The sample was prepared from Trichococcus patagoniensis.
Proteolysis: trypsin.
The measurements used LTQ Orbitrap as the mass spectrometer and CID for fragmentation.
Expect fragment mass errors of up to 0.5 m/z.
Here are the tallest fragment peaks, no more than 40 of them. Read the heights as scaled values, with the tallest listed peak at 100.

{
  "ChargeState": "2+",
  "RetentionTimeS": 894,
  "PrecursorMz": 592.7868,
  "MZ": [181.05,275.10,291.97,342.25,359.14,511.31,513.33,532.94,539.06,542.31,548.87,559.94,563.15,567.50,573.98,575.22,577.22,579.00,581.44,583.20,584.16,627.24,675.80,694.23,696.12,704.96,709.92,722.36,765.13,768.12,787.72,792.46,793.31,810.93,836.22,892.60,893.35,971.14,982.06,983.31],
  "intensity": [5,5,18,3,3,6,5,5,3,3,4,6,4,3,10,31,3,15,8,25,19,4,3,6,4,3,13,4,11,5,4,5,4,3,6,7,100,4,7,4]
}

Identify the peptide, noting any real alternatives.
YQGAAMTTVDK (prob. 0.99)

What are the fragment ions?
- 275.10: b(2)-NH3
- 291.97: b(2)
- 511.31: y(10)^2
- 563.15: y(5)
- 694.23: y(6)
- 765.13: y(7)
- 836.22: y(8)
- 893.35: y(9)

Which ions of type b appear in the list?
b2.

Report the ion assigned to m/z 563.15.
m/z 563.15 corresponds to y(5), i.e. the last 5 residues (TTVDK), charge 1+.